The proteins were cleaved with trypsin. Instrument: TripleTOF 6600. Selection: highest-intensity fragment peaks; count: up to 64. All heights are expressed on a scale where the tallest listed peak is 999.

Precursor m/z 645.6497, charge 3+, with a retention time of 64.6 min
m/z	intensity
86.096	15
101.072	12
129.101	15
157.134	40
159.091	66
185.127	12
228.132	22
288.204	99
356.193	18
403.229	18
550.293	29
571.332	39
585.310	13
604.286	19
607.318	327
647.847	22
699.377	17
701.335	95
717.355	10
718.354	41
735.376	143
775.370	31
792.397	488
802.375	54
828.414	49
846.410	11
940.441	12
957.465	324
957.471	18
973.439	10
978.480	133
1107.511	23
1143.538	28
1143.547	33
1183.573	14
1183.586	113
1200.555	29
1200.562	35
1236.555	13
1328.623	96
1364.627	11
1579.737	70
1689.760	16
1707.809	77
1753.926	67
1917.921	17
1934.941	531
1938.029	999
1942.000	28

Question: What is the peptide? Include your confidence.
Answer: AGVQSKQEEWGQGFDLR
How sure: 0.99

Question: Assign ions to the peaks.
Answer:
1934.941	precursor
792.397	y7
607.318	y5
957.465	b9
735.376	y6
978.480	y8
288.204	y2
1328.623	b12
1707.809	y14
1579.737	y13
159.091	imm. W
828.414	b8
718.354	y6-NH3
1200.562	b11
1143.547	b10
775.370	y7-NH3
550.293	y4
1107.511	y9
228.132	b3
403.229	y3
356.193	b4
699.377	b7
86.096	imm. L/I
1236.555	y10
940.441	b9-NH3
101.072	a2
1364.627	y11
717.355	y6-H2O

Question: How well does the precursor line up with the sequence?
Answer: m/z (calc) = 645.6500; error = -0.5 ppm.

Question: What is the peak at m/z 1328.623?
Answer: The signal at m/z 1328.623 corresponds to b12, namely the first 12 residues (AGVQSKQEEWGQ), charge 1+.